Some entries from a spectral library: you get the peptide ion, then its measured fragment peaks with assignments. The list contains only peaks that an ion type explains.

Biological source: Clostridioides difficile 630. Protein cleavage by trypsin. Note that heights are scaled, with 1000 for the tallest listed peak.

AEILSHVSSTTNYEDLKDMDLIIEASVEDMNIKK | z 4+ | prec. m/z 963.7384
633.340 21 "b6-H2O"
633.380 124 "y5"
651.349 21 "b6"
748.407 73 "y6"
750.420 148 "b7"
793.437 20 "y14-NH3^2"
837.454 50 "b8"
877.455 143 "y7"
976.522 110 "y8"
1063.557 265 "y9"
1134.591 240 "y10"
1230.098 67 "b22-NH3^2"
1240.631 102 "b12"
1245.630 87 "y11-H2O"
1263.634 128 "y11"
1376.713 72 "y12"
1403.690 60 "b13"
1602.891 26 "y14"
1963.995 130 "y17"
2092.087 62 "y18"
2250.051 170 "b20"
2320.190 65 "y20"
2345.135 39 "b21-H2O"
2363.142 257 "b21"
2476.222 353 "b22"
3102.519 255 "y27"
3201.586 104 "y28"
3338.641 108 "y29"
3651.835 74 "y32"
3851.925 1000 "precursor"
Probability: 99%

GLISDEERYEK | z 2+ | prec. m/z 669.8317
528.235 33 "y8^2"
578.257 12 "EERY internal"
584.776 33 "y9^2"
595.319 46 "y4"
706.349 25 "y5-H2O"
724.362 86 "y5"
835.395 96 "y6-H2O"
853.404 202 "y6"
900.446 45 "b8"
968.433 111 "y7"
1037.450 135 "y8-H2O"
1055.462 501 "y8"
1063.502 148 "b9"
1168.545 89 "y9"
1192.542 750 "b10"
1338.652 1000 "precursor"
Probability: 99%